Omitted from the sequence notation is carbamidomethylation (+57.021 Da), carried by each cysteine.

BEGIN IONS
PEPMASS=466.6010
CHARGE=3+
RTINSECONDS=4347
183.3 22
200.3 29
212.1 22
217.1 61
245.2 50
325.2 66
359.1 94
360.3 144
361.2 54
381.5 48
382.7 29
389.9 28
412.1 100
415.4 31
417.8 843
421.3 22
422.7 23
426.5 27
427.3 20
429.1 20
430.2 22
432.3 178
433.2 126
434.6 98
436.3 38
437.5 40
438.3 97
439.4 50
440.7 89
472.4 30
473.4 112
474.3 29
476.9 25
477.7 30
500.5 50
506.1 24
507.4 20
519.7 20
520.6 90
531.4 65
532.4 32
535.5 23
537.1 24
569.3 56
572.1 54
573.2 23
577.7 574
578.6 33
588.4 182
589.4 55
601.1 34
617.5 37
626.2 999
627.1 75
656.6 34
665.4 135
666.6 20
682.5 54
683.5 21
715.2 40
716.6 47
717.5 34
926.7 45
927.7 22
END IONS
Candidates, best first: {"FPNIPLKDLGQR": "99%"}
Modified residues: none; Monoisotopic mass: 1396.7827 Da; Mass error: -1.1 ppm; Intensity explained: 65%; Backbone bonds with an ion: 9 of 11; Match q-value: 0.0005; From protein: VWFD domain-containing protein (MUC5ACL, A0A8V0ZTK4); Taxon: Gallus gallus; Residues whose order the peaks leave open: G10-R12
Peak labels:
m/z 360.3: y_3
m/z 473.4: y_4
m/z 588.4: y_5
m/z 716.6: y_6
m/z 359.1: y_6²⁺
m/z 415.4: y_7²⁺
m/z 926.7: y_8
m/z 520.6: y_9²⁺
m/z 577.7: y_10²⁺
m/z 626.2: y_11²⁺
m/z 417.8: y_11³⁺
m/z 245.2: b_2
m/z 472.4: b_4
m/z 569.3: b_5
m/z 682.5: b_6
m/z 665.4: b_6-NH3
m/z 474.3: y_4 M+1
m/z 589.4: y_5 M+1
m/z 666.6: b_6-NH3 M+1
m/z 683.5: b_6 M+1
m/z 927.7: y_8 M+1

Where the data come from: Species sampled: Gallus gallus. Sample details: strain: Lohmann Tradition laying hens; material: egg vitelline membrane; time: 28 days storage; treatment: storage at 4 °C. Digestion enzyme: trypsin. The instrument used was LTQ Orbitrap Velos. Fragment m/z values are accurate only to about 0.5.